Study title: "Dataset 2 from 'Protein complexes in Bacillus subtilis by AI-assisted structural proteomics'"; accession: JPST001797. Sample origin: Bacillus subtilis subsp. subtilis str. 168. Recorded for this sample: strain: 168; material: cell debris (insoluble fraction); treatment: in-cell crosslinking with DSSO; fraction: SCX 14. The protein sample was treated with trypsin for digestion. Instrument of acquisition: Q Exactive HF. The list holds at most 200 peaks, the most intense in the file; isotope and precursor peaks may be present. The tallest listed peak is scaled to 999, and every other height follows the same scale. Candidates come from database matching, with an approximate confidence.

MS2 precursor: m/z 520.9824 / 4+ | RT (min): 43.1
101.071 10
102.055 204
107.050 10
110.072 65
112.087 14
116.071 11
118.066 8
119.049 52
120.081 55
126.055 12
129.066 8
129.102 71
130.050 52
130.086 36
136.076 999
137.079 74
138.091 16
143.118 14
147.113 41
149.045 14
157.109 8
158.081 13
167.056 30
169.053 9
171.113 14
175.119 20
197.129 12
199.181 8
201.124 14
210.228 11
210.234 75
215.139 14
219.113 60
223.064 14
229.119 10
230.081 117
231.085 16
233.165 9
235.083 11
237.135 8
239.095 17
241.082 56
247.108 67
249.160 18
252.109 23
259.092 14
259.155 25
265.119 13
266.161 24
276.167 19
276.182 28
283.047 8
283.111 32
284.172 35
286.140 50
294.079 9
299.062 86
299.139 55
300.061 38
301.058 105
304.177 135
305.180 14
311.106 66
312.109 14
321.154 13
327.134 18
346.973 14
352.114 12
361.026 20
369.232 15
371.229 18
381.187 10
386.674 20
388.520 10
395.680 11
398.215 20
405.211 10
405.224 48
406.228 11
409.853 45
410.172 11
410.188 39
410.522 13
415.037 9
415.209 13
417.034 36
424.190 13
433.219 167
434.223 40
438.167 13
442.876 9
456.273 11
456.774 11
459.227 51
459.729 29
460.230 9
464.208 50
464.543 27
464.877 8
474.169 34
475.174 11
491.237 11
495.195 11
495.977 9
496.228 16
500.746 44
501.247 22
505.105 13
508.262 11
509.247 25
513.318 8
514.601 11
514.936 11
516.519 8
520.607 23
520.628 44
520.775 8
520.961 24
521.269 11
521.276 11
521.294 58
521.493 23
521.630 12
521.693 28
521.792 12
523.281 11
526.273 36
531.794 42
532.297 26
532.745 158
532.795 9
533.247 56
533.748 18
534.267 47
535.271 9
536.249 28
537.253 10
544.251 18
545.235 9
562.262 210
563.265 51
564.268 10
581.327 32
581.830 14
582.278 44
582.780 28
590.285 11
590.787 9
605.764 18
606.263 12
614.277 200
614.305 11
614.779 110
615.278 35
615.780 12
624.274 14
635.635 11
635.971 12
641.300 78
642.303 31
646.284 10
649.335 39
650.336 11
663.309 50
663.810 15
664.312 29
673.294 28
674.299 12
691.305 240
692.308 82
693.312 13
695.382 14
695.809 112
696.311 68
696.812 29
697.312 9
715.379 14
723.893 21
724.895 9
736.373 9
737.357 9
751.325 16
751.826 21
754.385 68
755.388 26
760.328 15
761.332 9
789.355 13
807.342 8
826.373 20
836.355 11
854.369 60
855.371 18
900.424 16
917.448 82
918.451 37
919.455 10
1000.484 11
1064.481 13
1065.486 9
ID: RFEEEYYM(+15.99)YLDQNHK
Conf.: very high, 99%
Mods: oxidation on M8
Chemical formula: C93H129N23O30S
Calculated monoisotopic mass: 2079.8996 Da
Precursor error: +0.4 ppm
From protein: ATP synthase subunit alpha (atpA, P37808)
Location: 455-469
Neutral mass: 2079.900 Da
Residues the ladder does not order: R1-F2
Matched peaks:
* 147.113 = y1
* 284.172 = y2
* 398.215 = y3
* 526.273 = y4
* 641.300 = y5
* 321.154 = y5^2
* 754.385 = y6
* 917.448 = y7
* 459.227 = y7^2
* 1064.481 = y8
* 532.745 = y8^2
* 614.277 = y9^2
* 409.853 = y9^3
* 695.809 = y10^2
* 464.208 = y10^3
* 760.328 = y11^2
* 304.177 = b2
* 433.219 = b3
* 562.262 = b4
* 691.305 = b5
* 854.369 = b6
* 129.102 = y1-H2O
* 130.086 = y1-NH3
* 266.161 = y2-H2O
* 381.187 = y3-NH3
* 508.262 = y4-H2O
* 509.247 = y4-NH3
* 624.274 = y5-NH3
* 736.373 = y6-H2O
* 737.357 = y6-NH3
* 900.424 = y7-NH3
* 1000.484 = y8-CH4SO
* 500.746 = y8-CH4SO^2
* 582.278 = y9-CH4SO^2
* 605.764 = y9-NH3^2
* 663.810 = y10-CH4SO^2
* 751.325 = y11-H2O^2
* 415.209 = b3-H2O
* 544.251 = b4-H2O
* 545.235 = b4-NH3
* 673.294 = b5-H2O
* 836.355 = b6-H2O
* 276.182 = a2
* 405.224 = a3
* 534.267 = a4
* 663.309 = a5
* 826.373 = a6
* 201.124 = int. LD-CO
* 229.119 = int. LD
* 241.082 = int. EE-H2O
* 252.109 = int. NH
* 259.092 = int. EE
* 283.111 = int. YM(+15.99)-CO
* 299.139 = int. YY-CO
* 311.106 = int. YM(+15.99)
* 327.134 = int. YY
* 424.190 = int. M(+15.99)YL
* 474.169 = int. YYM(+15.99)
* 495.195 = int. DQNH
* 101.071 = immonium Q
* 102.055 = immonium E
* 110.072 = immonium H
* 112.087 = immonium R-NH3
* 120.081 = immonium F
* 136.076 = immonium Y
* 137.079 = immonium Y M+1
* 305.180 = b2 M+1
* 312.109 = int. YM(+15.99) M+1
* 406.228 = a3 M+1
* 410.188 = y9^3 M+1
* 410.522 = y9^3 M+2
* 434.223 = b3 M+1
* 459.729 = y7^2 M+1
* 460.230 = y7^2 M+2
* 464.543 = y10^3 M+1
* 464.877 = y10^3 M+2
* 475.174 = int. YYM(+15.99) M+1
* 501.247 = y8-CH4SO^2 M+1
* 533.247 = y8^2 M+1
* 533.748 = y8^2 M+2
* 535.271 = a4 M+1
* 563.265 = b4 M+1
* 564.268 = b4 M+2
* 582.780 = y9-CH4SO^2 M+1
* 606.263 = y9-NH3^2 M+1
* 614.779 = y9^2 M+1
* 615.278 = y9^2 M+2
* 615.780 = y9^2 M+3
* 642.303 = y5 M+1
* 664.312 = a5 M+1
* 674.299 = b5-H2O M+1
* 692.308 = b5 M+1
* 693.312 = b5 M+2
* 696.311 = y10^2 M+1
* 696.812 = y10^2 M+2
* 697.312 = y10^2 M+3
* 751.826 = y11-H2O^2 M+1
* 755.388 = y6 M+1
* 855.371 = b6 M+1
* 918.451 = y7 M+1
* 919.455 = y7 M+2
* 1065.486 = y8 M+1